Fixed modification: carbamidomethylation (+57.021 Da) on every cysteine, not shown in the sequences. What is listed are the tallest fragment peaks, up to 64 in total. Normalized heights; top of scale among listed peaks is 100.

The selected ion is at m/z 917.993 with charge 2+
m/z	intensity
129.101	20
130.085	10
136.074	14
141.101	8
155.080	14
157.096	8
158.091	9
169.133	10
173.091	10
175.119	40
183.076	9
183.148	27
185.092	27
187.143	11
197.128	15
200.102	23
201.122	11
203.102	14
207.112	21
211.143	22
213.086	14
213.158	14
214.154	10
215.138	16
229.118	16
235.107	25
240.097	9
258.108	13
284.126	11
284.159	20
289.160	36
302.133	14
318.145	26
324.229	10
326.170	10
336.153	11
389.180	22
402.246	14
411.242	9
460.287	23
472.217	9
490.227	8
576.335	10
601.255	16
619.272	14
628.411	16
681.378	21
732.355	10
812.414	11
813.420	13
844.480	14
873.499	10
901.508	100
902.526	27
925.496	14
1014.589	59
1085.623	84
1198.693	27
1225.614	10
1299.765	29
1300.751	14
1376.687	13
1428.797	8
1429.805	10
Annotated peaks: 175.119 y1; 289.160 y3; 402.246 y4; 628.411 y6; 844.480 y8; 901.508 y9; 1014.589 y10; 1085.623 y11; 1299.765 y13; 1428.797 y14; 235.107 b2; 336.153 b3; 158.091 y1-NH3; 318.145 b3-H2O; 389.180 b4-H2O; 619.272 b6-H2O; 732.355 b7-H2O; 207.112 a2; 155.080 internal TA-H2O; 173.091 internal TA; 187.143 internal TI-CO; 197.128 internal TI-H2O; 215.138 internal TI; 302.133 internal TAE; 1429.805 y14 iso1
Rank 1: SFTAETIAIGSELLIGGR
Chance of being right: 0.99
Monoisotopic mass: 1833.9836 Da
Share of listed intensity explained: 53%
Protein: CinA-like protein (cinA, A0A0K2GDC1)
Organism: Nitrospira moscoviensis
Precursor neutral mass: 1833.971 Da
Another precursor seems to contribute: TTVEQIMSAPILTIEENKTLLDANDLMAQAHVR/4 at m/z 917.22, with 203.102 b2; 411.242 y3; 681.378 y6; 812.414 y7; 925.496 y8

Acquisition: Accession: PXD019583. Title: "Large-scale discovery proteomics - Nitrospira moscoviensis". The sample comes from Nitrospira moscoviensis. Experimental condition: run type: fraction series; strain: M-1; genome: NZ_CP011801.1; material: cells; medium: NOB mineral salts medium with nitrite; setting: membrane bioreactor, steady state; extract: soluble protein fraction, high pH reversed-phase fractionated; fraction: high pH fraction 7. Digestion: trypsin. The measurements were made on Q Exactive.